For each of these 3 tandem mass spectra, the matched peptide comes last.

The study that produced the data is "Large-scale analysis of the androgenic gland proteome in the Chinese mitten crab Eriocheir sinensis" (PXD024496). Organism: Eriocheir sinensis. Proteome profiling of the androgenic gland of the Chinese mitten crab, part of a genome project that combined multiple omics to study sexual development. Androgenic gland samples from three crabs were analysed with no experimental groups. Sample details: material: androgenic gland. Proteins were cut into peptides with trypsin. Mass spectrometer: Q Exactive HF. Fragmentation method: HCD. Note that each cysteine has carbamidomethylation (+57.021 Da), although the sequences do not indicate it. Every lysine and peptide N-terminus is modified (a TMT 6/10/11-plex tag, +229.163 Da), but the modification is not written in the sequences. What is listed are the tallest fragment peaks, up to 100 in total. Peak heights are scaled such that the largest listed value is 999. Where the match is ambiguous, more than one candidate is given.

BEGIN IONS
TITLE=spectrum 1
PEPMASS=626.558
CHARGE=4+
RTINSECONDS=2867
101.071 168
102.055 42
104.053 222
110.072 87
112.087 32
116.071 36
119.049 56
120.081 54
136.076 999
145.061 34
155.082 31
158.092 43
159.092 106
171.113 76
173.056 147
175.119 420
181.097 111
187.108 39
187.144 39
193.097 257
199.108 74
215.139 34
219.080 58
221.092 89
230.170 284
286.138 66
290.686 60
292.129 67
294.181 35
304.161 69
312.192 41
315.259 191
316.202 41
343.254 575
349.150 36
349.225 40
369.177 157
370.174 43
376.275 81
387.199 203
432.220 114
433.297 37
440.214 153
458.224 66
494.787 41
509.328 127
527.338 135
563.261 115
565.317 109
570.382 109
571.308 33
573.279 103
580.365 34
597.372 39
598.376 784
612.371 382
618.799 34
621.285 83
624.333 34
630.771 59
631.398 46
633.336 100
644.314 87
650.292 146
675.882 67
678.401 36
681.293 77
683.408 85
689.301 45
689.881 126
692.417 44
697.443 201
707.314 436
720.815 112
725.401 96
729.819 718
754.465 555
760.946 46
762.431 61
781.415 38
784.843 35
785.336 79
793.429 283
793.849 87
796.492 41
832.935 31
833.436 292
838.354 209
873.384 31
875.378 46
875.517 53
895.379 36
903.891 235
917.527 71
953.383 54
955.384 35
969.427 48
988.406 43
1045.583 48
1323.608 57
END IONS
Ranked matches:
* IPSAVGYQPTLATDMGSMQER and a sodium ion in place of a proton (+21.982 Da), position not fixed by the fragments - fairly confident
Protein match: ATP synthase subunit beta (ATPase, A0AAF0Z413)
Interpreted peaks:
ion	m/z
Q immonium	101.071
E immonium	102.055
M immonium	104.053
R-NH3 immonium	112.087
Y immonium	136.076
int. GS	145.061
y1-NH3	158.092
int. AV	171.113
y1	175.119
int. PT-H2O	181.097
int. TL-CO	187.144
int. GY-CO	193.097
int. PT	199.108
int. TL	215.139
int. SM	219.080
int. GY	221.092
tag ion	230.170
int. YQ	292.129
int. PTL-H2O	294.181
y2	304.161
int. PTL	312.192
a1	315.259
b1	343.254
int. GYQ	349.150
y3	432.220
b3-H2O	509.328
b3	527.338
y4	563.261
a4	570.382
b4-H2O	580.365
b4	598.376
int. PTLATD[Cation:Na]	621.285
y11^2	630.771
y5	650.292
y12^2	681.293
y6-H2O	689.301
b5	697.443
y6	707.314
y13-H2O^2	720.815
y13^2	729.819
b6	754.465
y14-H2O^2	784.843
y14-NH3^2	785.336
y14^2	793.849
y7	838.354
y15^2	875.378
y16-NH3^2	895.379
y16^2	903.891
b7	917.527
b8	1045.583

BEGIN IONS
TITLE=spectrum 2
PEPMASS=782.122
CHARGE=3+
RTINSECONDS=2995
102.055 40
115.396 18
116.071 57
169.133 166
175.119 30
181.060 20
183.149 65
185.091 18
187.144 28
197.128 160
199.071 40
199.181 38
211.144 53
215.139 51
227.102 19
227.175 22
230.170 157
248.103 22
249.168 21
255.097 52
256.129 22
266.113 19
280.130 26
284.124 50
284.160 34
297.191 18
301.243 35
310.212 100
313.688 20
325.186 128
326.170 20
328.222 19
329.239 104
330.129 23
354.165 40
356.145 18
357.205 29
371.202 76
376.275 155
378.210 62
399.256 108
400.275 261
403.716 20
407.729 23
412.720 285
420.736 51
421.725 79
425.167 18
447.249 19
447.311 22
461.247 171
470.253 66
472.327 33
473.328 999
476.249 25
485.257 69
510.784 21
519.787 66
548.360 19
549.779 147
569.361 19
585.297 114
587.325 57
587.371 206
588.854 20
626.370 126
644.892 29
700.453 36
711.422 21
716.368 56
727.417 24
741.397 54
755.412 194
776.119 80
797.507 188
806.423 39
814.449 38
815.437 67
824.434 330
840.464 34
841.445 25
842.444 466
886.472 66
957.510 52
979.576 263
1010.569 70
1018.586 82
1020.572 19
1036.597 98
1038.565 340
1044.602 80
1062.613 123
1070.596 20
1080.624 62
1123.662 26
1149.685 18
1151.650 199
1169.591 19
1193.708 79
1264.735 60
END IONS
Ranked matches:
* VAPEESPVLLTE[Dehydrated]APLNPK - fairly confident
Formula: C102[13C]8H180N22[15N]2O31
Monoisotopic mass: 2343.3455 Da
Intensity explained: 69%
Protein match: Skeletal muscle actin 1 (ActSK1, A0A0B5J9E4)
Interpreted peaks:
ion	m/z
E immonium	102.055
int. PV-CO	169.133
int. PL-CO	183.149
int. SP	185.091
int. LT-CO	187.144
int. PV	197.128
int. LL-CO	199.181
int. PL	211.144
int. LT	215.139
int. PE	227.102
int. LL	227.175
tag ion	230.170
int. TE[Dehydrated]A-H2O	266.113
int. E[Dehydrated]AP	280.130
int. TE[Dehydrated]A	284.124
int. SPV	284.160
a1	301.243
int. PVL	310.212
int. PLN	325.186
int. LTE[Dehydrated]	326.170
int. LLT	328.222
b1	329.239
int. PEE	356.145
y1	376.275
y5^2	399.256
b2	400.275
y2	473.328
y3-H2O	569.361
y3	587.371
b4	626.370
y10-H2O^2	644.892
y4	700.453
a5	727.417
b5	755.412
precursor-H2O^3	776.119
y5	797.507
a6	814.449
b6-H2O	824.434
b6	842.444
y7	979.576
a8	1010.569
b8	1038.565
y8-H2O	1062.613
y8	1080.624
a9	1123.662
b9	1151.650
y9	1193.708
b10	1264.735

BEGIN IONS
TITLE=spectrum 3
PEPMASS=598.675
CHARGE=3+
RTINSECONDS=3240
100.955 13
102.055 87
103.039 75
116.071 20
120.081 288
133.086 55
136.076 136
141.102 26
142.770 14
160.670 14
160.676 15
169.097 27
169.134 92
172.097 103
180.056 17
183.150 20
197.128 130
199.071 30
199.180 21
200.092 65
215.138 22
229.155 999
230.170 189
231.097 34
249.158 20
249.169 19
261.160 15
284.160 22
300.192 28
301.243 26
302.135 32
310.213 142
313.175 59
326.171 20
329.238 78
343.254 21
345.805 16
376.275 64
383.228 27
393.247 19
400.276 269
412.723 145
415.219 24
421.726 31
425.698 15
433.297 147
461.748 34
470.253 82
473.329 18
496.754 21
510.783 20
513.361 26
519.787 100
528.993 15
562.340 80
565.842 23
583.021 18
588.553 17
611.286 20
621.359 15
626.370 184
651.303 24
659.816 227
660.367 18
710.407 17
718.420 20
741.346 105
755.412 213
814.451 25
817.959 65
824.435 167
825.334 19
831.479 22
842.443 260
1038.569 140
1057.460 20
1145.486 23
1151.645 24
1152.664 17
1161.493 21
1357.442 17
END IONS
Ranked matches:
* VAPEESPVLLTEAPL - confident
Formula: C79[13C]4H137N16[15N]O26
Monoisotopic mass: 1793.0025 Da
Intensity explained: 55%
Protein match: Skeletal muscle actin 1 (ActSK1, A0A0B5J9E4)
Interpreted peaks:
ion	m/z
E immonium	102.055
int. AP-CO	141.102
int. AP	169.097
int. PV-CO	169.134
int. PV	197.128
int. LT	215.138
y2	229.155
tag ion	230.170
int. TE	231.097
int. SPV	284.160
y3	300.192
a1	301.243
int. TEA	302.135
int. PVL	310.213
b1	329.238
b2	400.276
int. LTEA	415.219
b4	626.370
b5	755.412
a6	814.451
b6-H2O	824.435
b6	842.443
b8	1038.569
b9	1151.645